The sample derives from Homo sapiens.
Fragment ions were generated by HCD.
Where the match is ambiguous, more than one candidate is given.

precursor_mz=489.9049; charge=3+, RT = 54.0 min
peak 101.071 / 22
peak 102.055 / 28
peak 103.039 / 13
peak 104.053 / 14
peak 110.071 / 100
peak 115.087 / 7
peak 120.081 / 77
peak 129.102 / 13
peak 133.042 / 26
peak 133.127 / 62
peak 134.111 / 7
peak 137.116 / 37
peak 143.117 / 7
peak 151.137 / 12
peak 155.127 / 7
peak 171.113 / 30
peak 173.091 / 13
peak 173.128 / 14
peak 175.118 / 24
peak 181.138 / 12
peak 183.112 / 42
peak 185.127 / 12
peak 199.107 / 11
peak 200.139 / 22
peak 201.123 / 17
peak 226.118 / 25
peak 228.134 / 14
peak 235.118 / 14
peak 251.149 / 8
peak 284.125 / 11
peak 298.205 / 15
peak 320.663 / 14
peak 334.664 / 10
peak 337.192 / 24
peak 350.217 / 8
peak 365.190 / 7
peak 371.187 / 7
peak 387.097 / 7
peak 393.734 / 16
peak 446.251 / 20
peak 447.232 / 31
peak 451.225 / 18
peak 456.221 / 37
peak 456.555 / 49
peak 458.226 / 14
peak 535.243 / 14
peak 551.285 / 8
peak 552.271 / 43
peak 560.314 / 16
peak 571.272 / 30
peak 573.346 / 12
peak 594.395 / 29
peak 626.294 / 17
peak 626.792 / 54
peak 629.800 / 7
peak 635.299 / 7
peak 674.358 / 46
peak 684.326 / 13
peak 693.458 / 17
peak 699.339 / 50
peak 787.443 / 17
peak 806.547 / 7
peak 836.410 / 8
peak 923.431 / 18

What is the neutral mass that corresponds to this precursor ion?
1466.693 Da, where the mass equals 3 times (m/z − 1.00728).

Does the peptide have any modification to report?
Modifications to report: none.

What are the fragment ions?
y1 +R (175.118) | y3 +FE (451.225) | y3++ (226.118) | y4 +T (552.271) | y5 +F (699.339) | y6 +H (836.410) | y7 +S (923.431) | y9++ +AF (571.272) | y10++ +Q (635.299) | y11+++ +P (456.221) | b2 +TP (199.107) | y4-NH3 (535.243) | y10-H2O++ (626.294) | y10-NH3++ (626.792) | a2 (171.113) | imm Q (101.071) | imm E (102.055) | imm H (110.071) | imm F (120.081) | y11+++ M+1 (456.555)

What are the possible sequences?
TPQAFSHFTFER - firm, 99%